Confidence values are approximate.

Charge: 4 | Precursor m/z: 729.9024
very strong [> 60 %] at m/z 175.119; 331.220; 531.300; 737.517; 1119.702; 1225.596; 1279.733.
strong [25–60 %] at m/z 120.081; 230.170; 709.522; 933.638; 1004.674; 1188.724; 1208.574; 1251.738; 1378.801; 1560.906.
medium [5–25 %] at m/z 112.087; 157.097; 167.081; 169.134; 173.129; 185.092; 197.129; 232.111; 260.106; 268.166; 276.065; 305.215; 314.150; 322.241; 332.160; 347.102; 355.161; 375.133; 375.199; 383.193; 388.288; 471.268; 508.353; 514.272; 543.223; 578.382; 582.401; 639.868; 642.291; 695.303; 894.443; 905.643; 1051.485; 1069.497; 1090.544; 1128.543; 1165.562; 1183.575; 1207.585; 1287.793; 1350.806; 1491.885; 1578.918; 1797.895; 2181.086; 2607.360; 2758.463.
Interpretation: [TMTpro]-K[TMTpro]PVADC[Carbamidomethyl]VISIPSFFTDAERR - 0.99
Chemical formula: C118[13C]14H212N30[15N]4O37S
Calculated mass: 2915.5824 Da
Matched intensity: 82%
Cleavages seen: 14 of 19
Protein: Heat shock 70 kDa protein 4L (HSPA4L, O95757)
Residues: 135-154
Identified fragments:
112.087 Imm-R-NH3
120.081 Imm-F
157.097 internal PS-CO
167.081 internal PS-H2O
169.134 internal PV-CO
175.119 y1
185.092 internal PS
197.129 internal PV
232.111 internal C[Carbamidomethyl]V-CO
260.106 internal C[Carbamidomethyl]V
268.166 internal PVA
276.065 internal DC[Carbamidomethyl]
305.215 cleaved tag
314.150 internal PSF-H2O
331.220 y2
332.160 internal PSF
347.102 internal ADC[Carbamidomethyl]
375.133 internal DC[Carbamidomethyl]V
383.193 internal PVAD
514.272 y4-NH3
531.300 y4
543.223 internal PVADC[Carbamidomethyl]
642.291 internal PVADC[Carbamidomethyl]V
695.303 internal PSFFTD
709.522 a1
737.517 b1
894.443 y7
905.643 a3
933.638 b3
1004.674 b4
1090.544 y19²⁺
1119.702 b5
1128.543 y9
1207.585 y10-H2O
1208.574 y10-NH3
1225.596 y10
1251.738 a6
1279.733 b6
1350.806 a7
1378.801 b7
1491.885 b8
1560.906 b9-H2O
1578.918 b9
1797.895 y15

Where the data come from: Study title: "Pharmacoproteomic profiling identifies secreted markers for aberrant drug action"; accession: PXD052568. Sample origin: Homo sapiens. The study profiled the effects of 46 drugs and 8 tool compounds with different levels of liver-injury concern on the secretome of HepaRG hepatocyte-like cells, using TMT-based proteomics. Intracellular thermal proteome profiling was used to link dysregulated mechanisms to extracellular markers. Recorded for this sample: strain: HepaRG. Proteolysis: trypsin.